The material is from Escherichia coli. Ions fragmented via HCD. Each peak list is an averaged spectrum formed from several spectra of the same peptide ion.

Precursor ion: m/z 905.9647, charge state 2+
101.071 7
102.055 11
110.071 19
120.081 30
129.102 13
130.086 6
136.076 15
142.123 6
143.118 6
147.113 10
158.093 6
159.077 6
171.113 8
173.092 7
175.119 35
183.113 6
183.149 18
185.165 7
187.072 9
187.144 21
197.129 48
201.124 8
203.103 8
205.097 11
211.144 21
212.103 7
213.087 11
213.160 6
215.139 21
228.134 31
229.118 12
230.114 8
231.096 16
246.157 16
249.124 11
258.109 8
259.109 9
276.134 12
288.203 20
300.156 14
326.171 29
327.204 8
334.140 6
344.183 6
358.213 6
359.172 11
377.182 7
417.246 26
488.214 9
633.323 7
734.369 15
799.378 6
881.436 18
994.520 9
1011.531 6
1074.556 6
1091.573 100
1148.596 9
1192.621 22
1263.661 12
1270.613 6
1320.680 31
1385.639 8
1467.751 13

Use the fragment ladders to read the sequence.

The 2+ precursor at m/z 905.9647 corresponds to a neutral mass of 1809.915 Da.

y series | from C-terminus | start H2O + H+ (19.018):
y1 175.119: +156.101 = R
y2 288.203: +113.084 = L/I
y3 417.246: +129.043 = E
y5 633.323: +216.077 = possibly C + L/I, or D + T, or E + S (order not shown)
y6 734.369: +101.046 = T
y7 881.436: +147.067 = F
y8 994.520: +113.084 = L/I
y9 1091.573: +97.053 = P
y10 1192.621: +101.048 = T
y11 1263.661: +71.040 = A
y12 1320.680: +57.019 = G
y13 1467.751: +147.071 = F
Gap from the last y ion to MH+: 343.17 = an unread stretch

b series, N-terminal end first, starting from the mass of a proton (1.007):
b2 215.139: +214.132 = possibly L/I + T (order not shown)
b3 344.183: +129.044 = E

Together the steps give (214.132 Da)EFGATPLFT(216.077 Da)ELR, with each open stretch written as its mass. Read L as L or I.

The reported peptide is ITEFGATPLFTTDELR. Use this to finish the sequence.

214.132 = IT (calculated 214.132)
216.077 = TD (calculated 216.075)
Whole peptide: calculated 1809.915 Da, measured 1809.915.

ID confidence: 99%
Ions assigned: 102.055 E immonium, 120.081 F immonium, 158.093 y(1)-NH3, 173.092 internal-AT, 175.119 y(1), 183.149 internal-PL-CO, 187.144 a(2), 197.129 b(2)-H2O, 203.103 internal-TT, 205.097 internal-FG, 211.144 internal-PL, 212.103 internal-GAT-H2O, 213.087 internal-TE-H2O, 215.139 b(2), 230.114 internal-GAT, 231.096 internal-TE, 249.124 internal-FT, 276.134 internal-FGA, 288.203 y(2), 326.171 b(3)-H2O, 334.140 internal-EFG, 344.183 b(3), 358.213 internal-PLF, 377.182 internal-FGAT, 417.246 y(3), 633.323 y(5), 734.369 y(6), 881.436 y(7), 994.520 y(8), 1074.556 y(9)-NH3, 1091.573 y(9), 1192.621 y(10), 1263.661 y(11), 1320.680 y(12), 1467.751 y(13)